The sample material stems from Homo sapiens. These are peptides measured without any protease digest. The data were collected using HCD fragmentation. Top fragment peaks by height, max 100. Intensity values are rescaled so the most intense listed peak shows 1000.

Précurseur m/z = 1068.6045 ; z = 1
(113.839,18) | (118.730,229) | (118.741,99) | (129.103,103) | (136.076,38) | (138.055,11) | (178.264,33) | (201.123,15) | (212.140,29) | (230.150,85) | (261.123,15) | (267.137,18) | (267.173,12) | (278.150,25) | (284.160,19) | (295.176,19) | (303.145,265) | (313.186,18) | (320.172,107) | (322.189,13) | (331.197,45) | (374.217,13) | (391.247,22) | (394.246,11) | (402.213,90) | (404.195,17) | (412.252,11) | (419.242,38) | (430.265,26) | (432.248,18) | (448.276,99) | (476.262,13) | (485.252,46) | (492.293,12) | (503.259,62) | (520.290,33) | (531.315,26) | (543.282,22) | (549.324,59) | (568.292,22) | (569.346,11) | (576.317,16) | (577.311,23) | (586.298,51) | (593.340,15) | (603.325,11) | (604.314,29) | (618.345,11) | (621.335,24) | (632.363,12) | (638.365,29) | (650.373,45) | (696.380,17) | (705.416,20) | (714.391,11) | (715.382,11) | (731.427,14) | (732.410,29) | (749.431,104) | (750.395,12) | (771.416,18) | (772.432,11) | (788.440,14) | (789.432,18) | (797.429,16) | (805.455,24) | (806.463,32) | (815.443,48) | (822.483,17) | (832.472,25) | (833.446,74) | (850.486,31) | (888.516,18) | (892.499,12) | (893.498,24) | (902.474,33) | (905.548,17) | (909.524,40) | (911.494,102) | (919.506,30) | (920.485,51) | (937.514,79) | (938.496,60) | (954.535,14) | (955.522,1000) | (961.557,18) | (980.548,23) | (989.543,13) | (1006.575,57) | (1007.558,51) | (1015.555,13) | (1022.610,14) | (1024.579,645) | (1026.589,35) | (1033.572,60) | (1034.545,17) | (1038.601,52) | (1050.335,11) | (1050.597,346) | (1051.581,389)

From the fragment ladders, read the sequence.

At charge 1+, a precursor m/z of 1068.6045 gives a neutral mass of 1067.597 Da.

y ions: C-terminus first, starting mass water plus a proton (19.018):
y? 448.276: +429.258 = a stretch of undetermined residues
y? 549.324: +101.048 = T
y? 650.373: +101.049 = T
y? 905.548: +255.175 = a gap that may be R + V (this step gives no order)
Subtracting the last y ion from MH+: 163.06 = Y

b series, reading in from the N-terminus, initial value a proton (1.007):
b2 320.172: +319.165 = a gap that may be R + Y (this step gives no order)
b3 419.242: +99.070 = V
b4 520.290: +101.048 = T
b5 621.335: +101.045 = T
b6 749.431: +128.096 = K
b7 850.486: +101.055 = T
b8 937.514: +87.028 = S
Taking water and the last b ion from MH+ leaves 113.08 = L/I

The complement of y 905.548 lies 156.11 from b 320.172: R

matched_peptide = YRVTTKTSL; calculated_mass = 1067.598 Da. Caveat: nothing in these steps tells L from I.

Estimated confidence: 99%
Peak assignments:
- 136.08: immonium Y
- 201.12: y2-H2O
- 313.19: int(TTK-H2O)
- 320.17: b2
- 331.20: int(TTK)
- 391.25: a3
- 419.24: b3
- 430.27: y4-H2O
- 432.25: int(TTKT)
- 448.28: y4
- 492.29: a4
- 503.26: b4-NH3
- 520.29: b4
- 531.32: y5-H2O
- 549.32: y5
- 593.34: a5
- 603.33: b5-H2O
- 604.31: b5-NH3
- 621.34: b5
- 632.36: y6-H2O
- 650.37: y6
- 731.43: b6-H2O
- 732.41: b6-NH3
- 749.43: b6
- 822.48: a7
- 832.47: b7-H2O
- 833.45: b7-NH3
- 850.49: b7
- 888.52: y8-NH3
- 905.55: y8
- 919.51: b8-H2O
- 920.49: b8-NH3
- 937.51: b8
- 1050.60: parent-H2O
- 1051.58: parent-NH3